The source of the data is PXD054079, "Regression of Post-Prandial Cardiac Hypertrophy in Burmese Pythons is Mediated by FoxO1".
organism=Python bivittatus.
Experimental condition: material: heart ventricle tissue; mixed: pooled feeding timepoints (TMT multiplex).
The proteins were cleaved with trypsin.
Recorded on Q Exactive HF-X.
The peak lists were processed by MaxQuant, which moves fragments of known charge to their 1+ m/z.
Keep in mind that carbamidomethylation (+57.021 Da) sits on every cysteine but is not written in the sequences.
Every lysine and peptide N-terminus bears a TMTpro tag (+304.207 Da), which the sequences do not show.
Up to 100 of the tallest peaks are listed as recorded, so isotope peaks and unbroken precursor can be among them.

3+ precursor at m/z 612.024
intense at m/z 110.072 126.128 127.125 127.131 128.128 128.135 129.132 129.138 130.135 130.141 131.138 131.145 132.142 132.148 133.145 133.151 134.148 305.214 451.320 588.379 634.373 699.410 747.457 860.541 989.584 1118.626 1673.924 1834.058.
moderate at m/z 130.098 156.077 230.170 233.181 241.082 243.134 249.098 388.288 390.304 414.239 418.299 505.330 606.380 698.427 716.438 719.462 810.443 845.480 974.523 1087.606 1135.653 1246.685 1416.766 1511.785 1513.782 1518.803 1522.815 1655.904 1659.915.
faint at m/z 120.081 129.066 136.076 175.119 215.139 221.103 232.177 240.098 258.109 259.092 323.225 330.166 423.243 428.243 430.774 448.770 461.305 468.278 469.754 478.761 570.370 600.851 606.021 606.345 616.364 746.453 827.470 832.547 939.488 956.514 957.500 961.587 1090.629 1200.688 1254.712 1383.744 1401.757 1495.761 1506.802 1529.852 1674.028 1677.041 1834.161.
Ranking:
1. LSELLEEQHK, 99%
PTMs: only the fixed ones
Monoisotopic mass: 1833.0493 Da
Intensity explained: 85%
Backbone bonds with an ion: 9 of 9
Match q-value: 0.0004
Source protein: Ubiquinone biosynthesis protein (COQ9, A0A9F5MX43)
Species: Python bivittatus
Residues whose order the peaks leave open: none
Identified fragments:
451.320: y1
588.379: y2
716.438: y3
845.480: y4
423.243: y4++
974.523: y5
1087.606: y6
1200.688: y7
600.851: y7++
1416.766: y9
418.299: b1
505.330: b2
634.373: b3
747.457: b4
860.541: b5
989.584: b6
1118.626: b7
1246.685: b8
1383.744: b9
570.370: y2-H2O
698.427: y3-H2O
699.410: y3-NH3
827.470: y4-H2O
414.239: y4-H2O++
956.514: y5-H2O
957.500: y5-NH3
478.761: y5-H2O++
616.364: b3-H2O
390.304: a1
606.380: a3
719.462: a4
832.547: a5
961.587: a6
1090.629: a7
606.021: prec-H2O+++
606.345: prec-NH3+++
1834.058: prec
215.139: int EL-CO
240.098: int EQ-H2O
241.082: int EE-H2O
243.134: int EL
258.109: int EQ
259.092: int EE
330.166: int SEL
110.072: immonium H
305.214: whole tag
126.128: reporter
127.125: reporter
127.131: reporter
128.128: reporter
128.135: reporter
129.132: reporter
129.138: reporter
130.135: reporter
130.141: reporter
131.138: reporter
131.145: reporter
132.142: reporter
132.148: reporter
133.145: reporter
133.151: reporter
134.148: reporter